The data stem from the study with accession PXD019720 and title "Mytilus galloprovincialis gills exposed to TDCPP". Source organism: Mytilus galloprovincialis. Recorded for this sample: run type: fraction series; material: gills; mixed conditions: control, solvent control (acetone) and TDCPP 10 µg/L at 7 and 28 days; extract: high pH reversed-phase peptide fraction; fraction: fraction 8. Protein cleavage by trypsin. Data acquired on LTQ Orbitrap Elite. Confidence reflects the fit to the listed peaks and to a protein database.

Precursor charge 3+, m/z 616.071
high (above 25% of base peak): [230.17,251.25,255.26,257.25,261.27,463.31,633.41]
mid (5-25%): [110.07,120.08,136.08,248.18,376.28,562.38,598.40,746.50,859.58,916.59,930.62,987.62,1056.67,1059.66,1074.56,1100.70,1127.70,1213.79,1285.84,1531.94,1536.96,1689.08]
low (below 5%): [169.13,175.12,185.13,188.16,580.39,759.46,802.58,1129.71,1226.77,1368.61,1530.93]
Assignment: [+229.1629]-SLK[+229.1629]EALLAVSK[+229.1629]
Probability: 0.99
Alternative assignments: none close
PTMs: a TMT 6/10/11-plex tag on the N-terminus, a TMT 6/10/11-plex tag on K3 and a TMT 6/10/11-plex tag on K11
Formula: C76[13C]12H155N16[15N]3O22
Monoisotopic mass: 1845.1908 Da
From protein: Calcium binding protein 39 (MGAL_10B079328, A0A8B6E768)
Taxon: Mytilus galloprovincialis
Measured neutral mass: 1845.191 Da
Order not shown by the fragments: S1-K3
Explained peaks:
m/z 230.17: whole tag
m/z 633.41: y(4)
m/z 463.31: y(2)
m/z 746.50: y(5)
m/z 562.38: y(3)
m/z 1213.79: b(7)
m/z 859.58: y(6)
m/z 376.28: y(1)
m/z 987.62: b(5)
m/z 916.59: b(4)
m/z 1059.66: y(8)
m/z 1100.70: b(6)
m/z 930.62: y(7)
m/z 598.40: b(7)-H2O++